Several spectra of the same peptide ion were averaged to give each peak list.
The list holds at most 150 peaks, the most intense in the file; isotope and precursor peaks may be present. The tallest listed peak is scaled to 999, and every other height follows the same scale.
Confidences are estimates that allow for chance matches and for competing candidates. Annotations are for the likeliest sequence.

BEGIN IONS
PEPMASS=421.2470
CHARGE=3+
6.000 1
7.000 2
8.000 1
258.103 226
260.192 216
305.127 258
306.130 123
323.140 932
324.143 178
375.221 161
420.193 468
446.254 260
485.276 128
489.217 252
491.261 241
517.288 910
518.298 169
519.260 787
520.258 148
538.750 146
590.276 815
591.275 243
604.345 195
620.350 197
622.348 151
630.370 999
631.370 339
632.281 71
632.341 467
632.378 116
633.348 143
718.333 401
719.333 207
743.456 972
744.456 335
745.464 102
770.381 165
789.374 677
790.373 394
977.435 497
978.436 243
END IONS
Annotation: 630.370 -> y6+ | 743.456 -> y7+ | 323.140 -> b3+ | 517.288 -> y5+ | 519.260 -> b5+ | 632.341 -> b6+ | 631.370 -> y6+ isotope | 744.456 -> y7+ isotope | 446.254 -> y4+ | 305.127 -> b3-H2O+ | 491.261 -> a5+ | 258.103 -> int(AAD) | 260.192 -> y2+ | 604.345 -> a6+ | 324.143 -> b3+ isotope | 518.298 -> y10-H2O++ | 375.221 -> y3+ | 520.258 -> b5+ isotope | 633.348 -> b6+ isotope | 306.130 -> b3-H2O+ isotope | 632.378 -> y6+ 2nd isotope | 745.464 -> y7+ 2nd isotope
Peptide candidates:
  HANPVLLAADLK, 99%
PTMs: none; Chemical formula: C57H96N16O16; Explained intensity: 62%; Cleavages seen: 7 of 11

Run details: This sample is of Zea mays origin. Frag. method: CID.